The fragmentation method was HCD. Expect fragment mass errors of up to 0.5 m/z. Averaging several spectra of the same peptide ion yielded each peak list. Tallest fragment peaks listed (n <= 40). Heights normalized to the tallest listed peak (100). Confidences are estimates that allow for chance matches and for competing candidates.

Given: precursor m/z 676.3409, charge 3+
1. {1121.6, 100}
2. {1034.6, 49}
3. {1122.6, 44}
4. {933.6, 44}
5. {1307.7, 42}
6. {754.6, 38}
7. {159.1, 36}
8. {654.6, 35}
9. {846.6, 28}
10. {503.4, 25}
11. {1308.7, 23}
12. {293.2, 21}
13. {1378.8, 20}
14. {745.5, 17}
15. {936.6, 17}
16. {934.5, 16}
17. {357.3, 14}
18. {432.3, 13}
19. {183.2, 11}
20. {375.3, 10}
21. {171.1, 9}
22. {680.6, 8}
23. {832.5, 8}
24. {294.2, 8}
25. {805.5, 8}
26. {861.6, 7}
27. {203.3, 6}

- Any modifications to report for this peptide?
  No, nothing to report.

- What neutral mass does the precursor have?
  The value is 2026.001 Da, the product of (m/z − 1.00728) and 3.

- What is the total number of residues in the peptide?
  Residues: 18.

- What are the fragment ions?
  {"y3": 432.3, "y4": 503.4, "y7": 846.6, "y8": 933.6, "y9": 1034.6, "y10": 1121.6, "y11": 1307.7, "y11 2+": 654.6, "y12": 1378.8, "y13 2+": 754.6, "b4": 357.3, "y13-H2O 2+": 745.5, "Imm-W": 159.1, "y8 iso1": 934.5, "y10 iso1": 1122.6, "y11 iso1": 1308.7}

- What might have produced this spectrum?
  #1 GVLSYEAWSTSLTEAERK - very high

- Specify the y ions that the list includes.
  y3, y4, y7, y8, y9, y10, y11, y12 and y13.

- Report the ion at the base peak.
  The m/z 1121.6 peak is y10, meaning the last 10 residues (STSLTEAERK), charge 1+.

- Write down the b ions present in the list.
  b4.

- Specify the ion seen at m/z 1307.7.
  Assignment for m/z 1307.7: y11, i.e. the last 11 residues (WSTSLTEAERK), charge 1+.